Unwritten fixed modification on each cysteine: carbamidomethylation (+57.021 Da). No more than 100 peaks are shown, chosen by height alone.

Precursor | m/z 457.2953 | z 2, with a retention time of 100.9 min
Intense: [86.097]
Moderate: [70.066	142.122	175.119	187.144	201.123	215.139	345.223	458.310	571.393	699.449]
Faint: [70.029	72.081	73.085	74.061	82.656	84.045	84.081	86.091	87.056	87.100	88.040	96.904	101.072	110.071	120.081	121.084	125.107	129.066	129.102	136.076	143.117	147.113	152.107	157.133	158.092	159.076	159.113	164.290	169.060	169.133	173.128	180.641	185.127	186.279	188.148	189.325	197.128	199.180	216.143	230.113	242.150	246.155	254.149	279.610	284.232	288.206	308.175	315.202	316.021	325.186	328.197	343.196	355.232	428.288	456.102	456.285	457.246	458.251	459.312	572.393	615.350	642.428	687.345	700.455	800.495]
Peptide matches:
- LTGALIVAR (confident, 99%)
PTMs: none
Chemical formula: C41H76N12O11
Theoretical neutral mass: 912.5757 Da
Mass error: +0.4 ppm
Observed mass: 912.576 Da
Specificity: one end was not made by the enzyme
Residues whose order the peaks leave open: none
Assignments: y1 = 175.119 | y2 = 246.155 | y3 = 345.223 | y5 = 571.393 | y6 = 642.428 | y7 = 699.449 | y8 = 800.495 | b2 = 215.139 | b4 = 343.196 | y1-17 = 158.092 | y3-17 = 328.197 | b2-18 = 197.128 | b3-18 = 254.149 | b4-18 = 325.186 | a2 = 187.144 | a4 = 315.202 | int(GA-28) = 101.072 | int(GA) = 129.066 | int(AL-28) = 157.133 | int(TG) = 159.076 | int(AL) = 185.127 | int(TGA) = 230.113 | int(GAL) = 242.150 | int(GALI) = 355.232 | imm V = 72.081 | imm T = 74.061 | imm L/I = 86.097 | imm V 13C = 73.085 | imm L/I 13C = 87.100 | a2 13C = 188.148 | b2 13C = 216.143 | y5 13C = 572.393 | y7 13C = 700.455

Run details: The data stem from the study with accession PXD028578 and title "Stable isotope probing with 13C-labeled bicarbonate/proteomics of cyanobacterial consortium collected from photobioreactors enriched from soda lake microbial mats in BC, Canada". Experimental condition: organism: cyanobacterial consortium (Candidatus Phormidium alkaliphilum with heterotrophic bacteria); material: cell pellet; treatment: 13C-bicarbonate (2% 13C); setting: stirred photobioreactor, 16:8 h light:dark. enzyme=trypsin. Instrument used: Q Exactive. Fragmentation used: HCD.